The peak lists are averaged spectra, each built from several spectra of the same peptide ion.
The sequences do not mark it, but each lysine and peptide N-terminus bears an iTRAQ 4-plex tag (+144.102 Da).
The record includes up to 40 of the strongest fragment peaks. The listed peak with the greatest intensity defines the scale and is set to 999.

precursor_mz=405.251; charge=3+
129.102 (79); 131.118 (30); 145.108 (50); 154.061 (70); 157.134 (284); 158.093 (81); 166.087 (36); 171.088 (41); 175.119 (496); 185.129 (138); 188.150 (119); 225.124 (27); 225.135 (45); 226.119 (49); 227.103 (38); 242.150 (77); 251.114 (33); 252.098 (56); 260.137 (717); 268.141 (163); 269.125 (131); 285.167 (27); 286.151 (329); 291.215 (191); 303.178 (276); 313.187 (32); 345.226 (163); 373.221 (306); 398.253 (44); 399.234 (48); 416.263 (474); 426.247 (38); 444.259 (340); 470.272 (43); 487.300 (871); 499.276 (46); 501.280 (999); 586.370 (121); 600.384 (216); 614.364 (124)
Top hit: DLAGIIAIQR
Reliability: confident
Other candidates: -
Modified residues: only the fixed ones; Molecular formula: C51[13C]3H96N15[15N]O15; Monoisotopic mass: 1212.7312 Da; Matched intensity: 84%; Backbone bonds with an ion: 9 of 9; Stretches of unproven order: none
Matched peaks:
- 145.108: whole tag
- 157.134: LA-CO internal
- 158.093: y1-NH3
- 175.119: y1
- 185.129: LA internal
- 242.150: IQ internal
- 260.137: b1
- 285.167: y2-H2O
- 286.151: y2-NH3
- 303.178: y2
- 313.187: AIQ internal
- 345.226: a2
- 373.221: b2
- 398.253: y3-H2O
- 416.263: y3
- 426.247: b3-H2O
- 444.259: b3
- 470.272: y4-NH3
- 487.300: y4
- 501.280: b4
- 586.370: a5
- 600.384: y5
- 614.364: b5

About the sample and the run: Derived from Plasmodium falciparum. Dissociation method: HCD.